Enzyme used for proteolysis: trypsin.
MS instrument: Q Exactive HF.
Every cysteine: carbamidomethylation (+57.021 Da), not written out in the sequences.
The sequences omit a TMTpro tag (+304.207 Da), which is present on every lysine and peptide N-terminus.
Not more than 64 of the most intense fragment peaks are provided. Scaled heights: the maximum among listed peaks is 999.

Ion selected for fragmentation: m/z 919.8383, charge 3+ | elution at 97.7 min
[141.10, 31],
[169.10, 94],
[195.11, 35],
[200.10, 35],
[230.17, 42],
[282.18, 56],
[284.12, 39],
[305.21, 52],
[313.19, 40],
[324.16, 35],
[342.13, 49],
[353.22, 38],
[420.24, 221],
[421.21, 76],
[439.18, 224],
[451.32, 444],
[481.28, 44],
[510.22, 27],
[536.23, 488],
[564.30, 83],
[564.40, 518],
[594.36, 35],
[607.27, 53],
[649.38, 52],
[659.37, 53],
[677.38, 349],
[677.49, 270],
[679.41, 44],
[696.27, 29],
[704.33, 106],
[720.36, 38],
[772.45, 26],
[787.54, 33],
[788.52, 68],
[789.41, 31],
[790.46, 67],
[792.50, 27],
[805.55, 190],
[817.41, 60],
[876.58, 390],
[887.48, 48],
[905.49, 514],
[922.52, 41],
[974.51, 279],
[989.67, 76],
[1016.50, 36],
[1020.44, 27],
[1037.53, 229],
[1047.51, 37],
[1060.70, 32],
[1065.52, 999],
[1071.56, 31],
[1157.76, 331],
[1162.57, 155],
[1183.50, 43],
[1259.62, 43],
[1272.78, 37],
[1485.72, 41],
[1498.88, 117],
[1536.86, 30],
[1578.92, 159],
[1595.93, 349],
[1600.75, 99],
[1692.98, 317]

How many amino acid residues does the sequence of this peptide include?
Its length is 20 residues.

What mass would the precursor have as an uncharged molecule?
Neutral mass: 2756.493 Da; formula: (m/z − 1.00728) × 3.

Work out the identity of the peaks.
451.32 [y1 +K] | 564.40 [y2 +L] | 677.49 [y3 +L] | 805.55 [y4 +Q] | 876.58 [y5 +A] | 989.67 [y6 +I] | 1060.70 [y7 +A] | 1157.76 [y8 +P] | 1272.78 [y9 +D] | 1498.88 [y11 +PE] | 1595.93 [y12 +P] | 1692.98 [y13 +P] | 420.24 [b1 +N(deam)] | 564.30 [b3 +GS] | 677.38 [b4 +L] | 790.46 [b5 +L] | 905.49 [b6 +D] | 1065.52 [b7 +C] | 1162.57 [b8 +P] | 1259.62 [b9 +P] | 1485.72 [b11 +PE] | 1600.75 [b12 +D] | 787.54 [y4-H2O] | 788.52 [y4-NH3] | 1578.92 [y12-NH3] | 659.37 [b4-H2O] | 772.45 [b5-H2O] | 887.48 [b6-H2O] | 1047.51 [b7-H2O] | 649.38 [a4] | 1037.53 [a7] | 141.10 [int(PA-CO)] | 169.10 [int(PA)] | 195.11 [int(PP)] | 200.10 [int(AQ)] | 282.18 [int(PAI)] | 284.12 [int(DPA)] | 313.19 [int(IAQ)] | 324.16 [int(PPE)] | 342.13 [int(PED)] | 353.22 [int(PAIA)] | 421.21 [int(PPPE)] | 439.18 [int(PPED)] | 481.28 [int(PAIAQ)] | 510.22 [int(PEDPA)] | 536.23 [int(PPPED)] | 594.36 [int(PAIAQL)] | 607.27 [int(PPEDPA)] | 305.21 [intact tag]

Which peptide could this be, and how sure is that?
N(deam)GSLLDCPPPEDPAIAQLLK (prob. 99%)